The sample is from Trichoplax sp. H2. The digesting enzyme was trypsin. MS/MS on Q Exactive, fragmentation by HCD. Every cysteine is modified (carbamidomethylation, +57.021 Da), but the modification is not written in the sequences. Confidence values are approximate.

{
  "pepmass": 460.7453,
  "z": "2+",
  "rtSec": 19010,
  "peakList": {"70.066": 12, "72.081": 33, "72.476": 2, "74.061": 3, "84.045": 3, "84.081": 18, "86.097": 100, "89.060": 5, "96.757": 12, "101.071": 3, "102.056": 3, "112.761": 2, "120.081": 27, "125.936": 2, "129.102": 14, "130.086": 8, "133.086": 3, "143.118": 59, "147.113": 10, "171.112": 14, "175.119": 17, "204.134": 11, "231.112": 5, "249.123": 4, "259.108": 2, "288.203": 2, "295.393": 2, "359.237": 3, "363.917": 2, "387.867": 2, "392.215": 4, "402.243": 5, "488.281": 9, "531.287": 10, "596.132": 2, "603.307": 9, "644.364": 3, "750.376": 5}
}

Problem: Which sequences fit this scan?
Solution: AVFDEAIR
Confidence: 0.99

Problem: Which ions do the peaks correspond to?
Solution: 72.081 (V immonium); 84.045 (E-H2O immonium); 86.097 (L/I immonium); 102.056 (E immonium); 120.081 (F immonium); 143.118 (a2); 171.112 (b2); 175.119 (y1); 288.203 (y2); 359.237 (y3); 488.281 (y4); 603.307 (y5); 750.376 (y6)

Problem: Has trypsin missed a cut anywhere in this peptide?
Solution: Zero.

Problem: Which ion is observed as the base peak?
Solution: The signal at m/z 86.097 corresponds to L/I immonium, namely the immonium ion of leucine or isoleucine.